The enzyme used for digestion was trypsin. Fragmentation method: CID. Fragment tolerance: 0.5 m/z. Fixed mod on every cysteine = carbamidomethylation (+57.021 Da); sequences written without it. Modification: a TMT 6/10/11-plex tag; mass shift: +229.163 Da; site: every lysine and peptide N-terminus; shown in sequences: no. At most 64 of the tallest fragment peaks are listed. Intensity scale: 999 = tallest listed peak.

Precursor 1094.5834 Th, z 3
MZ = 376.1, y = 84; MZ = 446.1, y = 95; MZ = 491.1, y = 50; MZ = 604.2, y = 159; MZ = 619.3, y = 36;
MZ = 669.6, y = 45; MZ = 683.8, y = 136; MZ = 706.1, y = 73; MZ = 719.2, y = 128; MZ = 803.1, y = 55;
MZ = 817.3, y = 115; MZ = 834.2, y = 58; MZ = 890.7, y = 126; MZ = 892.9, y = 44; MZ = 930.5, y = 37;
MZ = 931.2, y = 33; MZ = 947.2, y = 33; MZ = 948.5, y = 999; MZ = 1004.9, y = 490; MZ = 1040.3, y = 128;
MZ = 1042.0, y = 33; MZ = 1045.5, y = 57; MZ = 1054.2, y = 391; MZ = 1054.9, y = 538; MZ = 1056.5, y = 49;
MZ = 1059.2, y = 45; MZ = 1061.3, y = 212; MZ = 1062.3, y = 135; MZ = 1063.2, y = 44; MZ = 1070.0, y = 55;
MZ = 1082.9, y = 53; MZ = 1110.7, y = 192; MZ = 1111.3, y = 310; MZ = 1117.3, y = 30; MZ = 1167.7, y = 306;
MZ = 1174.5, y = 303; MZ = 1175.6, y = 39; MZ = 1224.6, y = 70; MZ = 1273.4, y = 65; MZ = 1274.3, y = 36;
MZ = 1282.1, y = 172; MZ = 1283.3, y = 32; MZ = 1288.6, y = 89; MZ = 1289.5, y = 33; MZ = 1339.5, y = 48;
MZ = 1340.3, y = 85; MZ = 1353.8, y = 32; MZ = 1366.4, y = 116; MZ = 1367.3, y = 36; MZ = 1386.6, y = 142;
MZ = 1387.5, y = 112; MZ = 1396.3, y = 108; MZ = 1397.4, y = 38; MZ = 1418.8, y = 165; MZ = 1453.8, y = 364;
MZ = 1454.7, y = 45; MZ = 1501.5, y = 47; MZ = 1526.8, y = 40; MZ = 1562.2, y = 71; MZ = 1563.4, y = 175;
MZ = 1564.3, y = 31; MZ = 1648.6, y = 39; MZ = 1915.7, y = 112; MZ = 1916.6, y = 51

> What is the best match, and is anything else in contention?
TDMESSKEPGLFDLVIINDDLDK
Estimated confidence: 99%

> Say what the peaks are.
376.1 is y1; 446.1 is b2; 491.1 is y2; 604.2 is y3; 619.3 is b7++; 683.8 is b8++; 706.1 is b4; 719.2 is y4; 817.3 is b11++ or y5-NH3; 834.2 is y5; 890.7 is b12++; 931.2 is y6-NH3; 948.5 is b13++ or y6; 1004.9 is b14++; 1045.5 is b15-H2O++; 1054.9 is b15++; 1061.3 is y7; 1062.3 is y7 M+1; 1111.3 is b16++; 1167.7 is b17++; 1174.5 is y8; 1175.6 is y8 M+1; 1224.6 is b18++; 1282.1 is b19++; 1288.6 is y19++; 1339.5 is b20++; 1366.4 is b8; 1367.3 is b8 M+1; 1386.6 is y10; 1387.5 is y10 M+1; 1396.3 is b21++; 1418.8 is y21++; 1453.8 is b22++; 1501.5 is y11; 1648.6 is y12; 1915.7 is y15; 1916.6 is y15 M+1

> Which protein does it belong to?
Guanylate kinase (Guk1, Q64520), residues 154 to 176.